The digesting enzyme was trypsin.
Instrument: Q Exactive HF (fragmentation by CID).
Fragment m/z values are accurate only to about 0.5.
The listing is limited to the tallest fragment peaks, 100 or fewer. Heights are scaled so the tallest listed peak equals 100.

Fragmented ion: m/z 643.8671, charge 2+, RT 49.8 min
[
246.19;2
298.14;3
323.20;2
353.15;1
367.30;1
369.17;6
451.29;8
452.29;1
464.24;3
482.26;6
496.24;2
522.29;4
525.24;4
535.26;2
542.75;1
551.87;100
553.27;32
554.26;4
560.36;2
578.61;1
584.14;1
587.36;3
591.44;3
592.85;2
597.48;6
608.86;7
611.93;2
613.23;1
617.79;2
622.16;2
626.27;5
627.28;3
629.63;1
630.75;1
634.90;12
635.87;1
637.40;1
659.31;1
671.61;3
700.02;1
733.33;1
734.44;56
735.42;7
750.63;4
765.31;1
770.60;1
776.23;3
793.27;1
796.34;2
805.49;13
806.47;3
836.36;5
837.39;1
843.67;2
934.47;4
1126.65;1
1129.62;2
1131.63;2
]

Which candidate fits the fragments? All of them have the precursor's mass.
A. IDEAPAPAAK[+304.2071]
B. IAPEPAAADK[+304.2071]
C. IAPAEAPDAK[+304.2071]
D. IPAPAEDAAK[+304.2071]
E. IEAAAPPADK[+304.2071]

Best fit: C
Matching b and y ions: 6 for A, 5 for B, 13 for C, 6 for D and 6 for E.

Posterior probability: 0.99
What each peak is:
y1 +K[+304.2071]: 451.29
y2 +A: 522.29
y3 +D: 637.40
y4 +P: 734.44
y5 +A: 805.49
y6 +E: 934.47
y8++ +PA: 551.87
y9++ +A: 587.36
b5: 482.26
b6 +A: 553.27
b8 +PD: 765.31
b9 +A: 836.36
b5-H2O: 464.24
b6-H2O: 535.26
a6: 525.24
prec-H2O++: 634.90
y1 isotope: 452.29
b6 isotope: 554.26
y4 isotope: 735.42
y5 isotope: 806.47
b9 isotope: 837.39